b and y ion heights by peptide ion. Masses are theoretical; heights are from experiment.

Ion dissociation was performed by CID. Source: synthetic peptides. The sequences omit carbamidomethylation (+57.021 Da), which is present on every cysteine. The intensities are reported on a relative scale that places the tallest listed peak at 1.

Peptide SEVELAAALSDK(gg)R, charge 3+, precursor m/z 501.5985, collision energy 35
209.132 0.02 [y2^2]
217.082 0.14 [b2]
310.162 0.02 [y4^2]
316.150 0.03 [b3]
366.704 0.03 [y5^2]
402.222 0.02 [y6^2]
417.257 0.05 [y2]
437.741 0.02 [y7^2]
445.193 0.02 [b4]
473.259 0.06 [y8^2]
529.801 0.07 [y9^2]
532.284 0.04 [y3]
594.323 0.14 [y10^2]
619.316 0.10 [y4]
629.314 0.01 [b6]
643.857 1.00 [y11^2]
700.351 0.02 [b7]
708.378 0.02 [y12^2]
732.400 0.03 [y5]
771.388 0.05 [b8]
803.437 0.02 [y6]

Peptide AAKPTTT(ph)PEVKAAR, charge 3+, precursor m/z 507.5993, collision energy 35
159.100 0.01 [y3^2]
175.119 0.01 [y1]
271.176 0.02 [b3]
272.682 0.05 [y5^2]
317.193 0.03 [y3]
368.229 0.02 [b4]
385.730 0.47 [y7^2]
445.288 0.04 [y4]
469.277 0.90 [b5]
476.237 0.05 [y8^2]
489.221 0.09 [b9^2]
526.760 0.02 [y9^2]
544.357 0.04 [y5]
570.325 0.01 [b6]
577.284 0.20 [y10^2]
625.811 1.00 [y11^2]
638.321 0.02 [b12^2]
673.399 0.03 [y6]
689.858 0.05 [y12^2]
751.339 0.03 [b7]
770.452 0.08 [y7]

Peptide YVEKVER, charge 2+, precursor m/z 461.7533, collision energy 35
175.119 0.08 [y1]
263.139 0.23 [b2]
266.166 0.01 [y4^2]
304.162 0.08 [y2]
330.687 0.09 [y5^2]
380.222 0.21 [y6^2]
392.182 0.05 [b3]
403.230 0.26 [y3]
520.277 0.02 [b4]
531.325 0.31 [y4]
619.345 0.03 [b5]
660.367 1.00 [y5]
748.388 0.06 [b6]
759.436 0.05 [y6]

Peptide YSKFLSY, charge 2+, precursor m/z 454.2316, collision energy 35
182.081 0.78 [y1]
251.103 0.45 [b2]
269.113 0.66 [y2]
363.695 0.09 [b6^2]
372.700 0.08 [y6^2]
379.198 0.07 [b3]
382.197 0.04 [y3]
526.266 0.06 [b4]
529.266 0.07 [y4]
639.350 0.63 [b5]
657.361 0.98 [y5]
726.382 1.00 [b6]
744.393 0.54 [y6]

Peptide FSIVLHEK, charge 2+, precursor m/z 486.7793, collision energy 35
147.113 0.02 [y1]
235.108 0.25 [b2]
276.155 0.11 [y2]
348.192 0.10 [b3]
349.205 0.02 [b6^2]
369.729 0.40 [y6^2]
413.214 0.55 [y3]
447.260 0.11 [b4]
526.298 0.63 [y4]
560.344 0.03 [b5]
625.367 1.00 [y5]
697.403 0.18 [b6]
738.451 0.92 [y6]
825.483 0.25 [y7]
826.446 0.19 [b7]

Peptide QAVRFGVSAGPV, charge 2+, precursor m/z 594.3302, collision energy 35
200.103 0.03 [b2]
215.139 0.42 [y2]
272.160 0.38 [y3]
299.171 0.03 [b3]
343.198 0.10 [y4]
430.230 0.54 [y5]
455.272 0.29 [b4]
458.754 0.03 [b9^2]
487.264 0.05 [b10^2]
494.782 0.07 [y10^2]
529.298 0.11 [y6]
530.301 0.08 [y11^2]
535.791 0.33 [b11^2]
586.320 0.10 [y7]
602.341 0.08 [b5]
659.362 0.14 [b6]
733.388 0.22 [y8]
758.431 1.00 [b7]
845.463 0.31 [b8]
889.489 0.18 [y9]
916.500 0.85 [b9]
973.521 0.72 [b10]
988.557 0.02 [y10]

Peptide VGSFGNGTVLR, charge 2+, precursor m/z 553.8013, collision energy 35
175.119 0.03 [y1]
244.129 0.04 [b3]
288.203 0.06 [y2]
387.271 0.05 [y3]
391.198 0.02 [b4]
432.240 0.05 [y8^2]
448.219 0.01 [b5]
475.756 0.15 [y9^2]
488.319 0.05 [y4]
504.267 0.04 [y10^2]
545.341 1.00 [y5]
659.383 0.14 [y6]
716.405 0.38 [y7]
863.473 0.11 [y8]
932.484 0.03 [b10]
950.505 0.05 [y9]
1007.527 0.05 [y10]

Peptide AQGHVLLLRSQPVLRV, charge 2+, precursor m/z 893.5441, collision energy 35
274.187 0.01 [y2]
387.271 0.03 [y3]
394.183 0.11 [b4]
486.340 0.02 [y4]
493.252 0.23 [b5]
538.322 0.01 [b10^2]
583.393 0.22 [y5]
590.880 0.01 [y10^2]
602.352 0.12 [b11^2]
606.336 0.22 [b6]
647.422 0.07 [y11^2]
650.878 0.10 [b12^2]
696.956 0.06 [y12^2]
700.412 0.18 [b13^2]
711.451 0.11 [y6]
719.420 0.23 [b7]
756.954 0.16 [b14^2]
765.486 0.15 [y13^2]
793.996 0.19 [y14^2]
798.483 0.39 [y7]
832.504 0.19 [b8]
835.005 1.00 [b15^2]
858.026 0.07 [y15^2]
954.584 0.04 [y8]
988.605 0.16 [b9]
1067.668 0.05 [y9]
1075.637 0.07 [b10]
1180.752 0.03 [y10]
1203.696 0.42 [b11]
1293.837 0.03 [y11]
1392.905 0.01 [y12]
1399.817 0.07 [b13]
1512.901 0.15 [b14]
1529.964 0.06 [y13]

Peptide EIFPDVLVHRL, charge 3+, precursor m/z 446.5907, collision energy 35
319.211 0.04 [y5^2]
368.745 0.03 [y6^2]
426.259 0.07 [y7^2]
474.785 1.00 [y8^2]
548.319 0.29 [y9^2]
603.835 0.01 [b10^2]

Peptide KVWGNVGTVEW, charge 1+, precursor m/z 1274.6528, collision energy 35
471.271 0.02 [b4]
534.256 0.02 [y4]
585.314 0.07 [b5]
591.277 0.02 [y5]
684.383 0.30 [b6]
690.346 0.05 [y6]
741.404 0.08 [b7]
804.389 0.01 [y7]
842.452 0.16 [b8]
861.410 0.03 [y8]
941.520 0.78 [b9]
1047.489 0.17 [y9]
1070.563 1.00 [b10]
1146.558 0.03 [y10]

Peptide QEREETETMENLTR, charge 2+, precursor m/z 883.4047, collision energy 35
414.210 0.13 [b3]
451.696 0.07 [b7^2]
503.294 0.33 [y4]
543.252 0.13 [b4]
612.282 0.07 [y10^2]
632.336 0.13 [y5]
672.295 0.20 [b5]
754.854 0.87 [y12^2]
796.349 0.07 [b13^2]
819.375 1.00 [y13^2]
864.424 0.47 [y7]
902.385 0.13 [b7]
993.467 0.07 [y8]
1094.515 0.33 [y9]
1223.557 0.07 [y10]
1263.516 0.27 [b10]
1352.600 0.20 [y11]
1591.690 0.07 [b13]

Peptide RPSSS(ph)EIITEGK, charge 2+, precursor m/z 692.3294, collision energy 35
204.134 0.04 [y2]
254.161 0.91 [b2]
333.177 0.08 [y3]
341.193 0.02 [b3]
362.637 0.01 [b6^2]
428.225 0.02 [b4]
434.225 0.18 [y4]
522.236 0.02 [y9^2]
526.245 0.01 [b9^2]
547.309 0.08 [y5]
565.753 0.03 [y10^2]
590.766 0.05 [b10^2]
595.224 0.03 [b5]
614.279 0.06 [y11^2]
619.277 0.02 [b11^2]
660.393 0.28 [y6]
724.266 0.03 [b6]
789.435 0.05 [y7]
837.350 0.03 [b7]
950.434 0.10 [b8]
956.434 0.02 [y8]
1043.466 0.05 [y9]
1130.498 1.00 [y10]
1180.525 0.05 [b10]
1237.546 0.02 [b11]